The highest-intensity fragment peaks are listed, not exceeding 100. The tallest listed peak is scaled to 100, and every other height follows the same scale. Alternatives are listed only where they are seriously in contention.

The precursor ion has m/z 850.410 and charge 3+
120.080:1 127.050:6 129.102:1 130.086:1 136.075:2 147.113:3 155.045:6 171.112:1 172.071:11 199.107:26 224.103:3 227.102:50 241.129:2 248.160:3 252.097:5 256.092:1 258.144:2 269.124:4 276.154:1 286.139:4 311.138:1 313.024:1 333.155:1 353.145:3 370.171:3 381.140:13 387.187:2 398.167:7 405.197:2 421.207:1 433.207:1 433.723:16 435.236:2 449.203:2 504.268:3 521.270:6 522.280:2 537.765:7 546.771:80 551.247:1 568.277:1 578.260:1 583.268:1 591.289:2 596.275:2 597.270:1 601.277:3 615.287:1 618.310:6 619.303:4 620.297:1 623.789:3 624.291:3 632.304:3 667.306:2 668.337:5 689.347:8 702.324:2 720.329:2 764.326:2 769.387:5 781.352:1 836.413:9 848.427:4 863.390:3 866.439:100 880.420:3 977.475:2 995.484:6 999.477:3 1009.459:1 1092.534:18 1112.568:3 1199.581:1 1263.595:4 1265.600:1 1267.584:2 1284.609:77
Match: QDERVYMSQKGDLYFANVEEK, probable
Chemical formula: C111H169N29O38S
Monoisotopic mass: 2548.1904 Da
Matched intensity: 24%
Backbone bonds with an ion: 10 of 20
Organism: Homo sapiens
Observed mass: 2548.208 Da
Fragment ions:
147.113  y1
276.154  y2
405.197  y3
504.268  y4
618.310  y5
689.347  y6
836.413  y7
999.477  y8
1112.568  y9
1284.609  y11
1265.600  b10
129.102  y1-H2O
130.086  y1-NH3
258.144  y2-H2O
387.187  y3-H2O
601.277  y5-NH3
1267.584  y11-NH3
624.291  b10-H2O++
286.139  int(GDL)
333.155  int(FAN)
449.203  int(GDLY)
120.080  F immonium
136.075  Y immonium

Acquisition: Source organism: Homo sapiens. The fragments were produced by HCD.